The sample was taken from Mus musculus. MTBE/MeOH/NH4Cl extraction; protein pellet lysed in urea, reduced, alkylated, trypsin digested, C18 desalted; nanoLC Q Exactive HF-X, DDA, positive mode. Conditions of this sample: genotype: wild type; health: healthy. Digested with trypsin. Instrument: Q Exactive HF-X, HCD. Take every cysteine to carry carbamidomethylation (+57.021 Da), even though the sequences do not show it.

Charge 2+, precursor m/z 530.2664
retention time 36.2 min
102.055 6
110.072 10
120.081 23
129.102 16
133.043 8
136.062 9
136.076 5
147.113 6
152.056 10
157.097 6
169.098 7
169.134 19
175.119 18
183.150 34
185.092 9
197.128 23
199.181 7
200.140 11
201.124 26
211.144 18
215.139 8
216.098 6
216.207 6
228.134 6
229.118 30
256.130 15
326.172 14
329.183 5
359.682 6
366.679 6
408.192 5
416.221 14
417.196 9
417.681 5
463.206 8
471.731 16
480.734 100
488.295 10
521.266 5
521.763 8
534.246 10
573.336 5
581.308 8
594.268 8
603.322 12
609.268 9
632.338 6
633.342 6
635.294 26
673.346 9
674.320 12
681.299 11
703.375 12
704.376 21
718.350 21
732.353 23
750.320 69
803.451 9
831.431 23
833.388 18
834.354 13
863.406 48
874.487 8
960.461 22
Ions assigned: y1 (175.119); y3 (463.206); y4 (534.246); y5 (635.294); y6 (750.320); y7 (863.406); y8 (960.461); y8++ (480.734); b2 (197.128); y8-H2O++ (471.731); a2 (169.134); precursor-H2O++ (521.266); int PLD (326.172); imm. C(cam) (133.043)
Putative peptide: VPLDTACQR
Reliability: 0.99
Also possible: none close
Mods: only the fixed ones
Mass error: +0.3 ppm
Precursor neutral mass: 1058.518 Da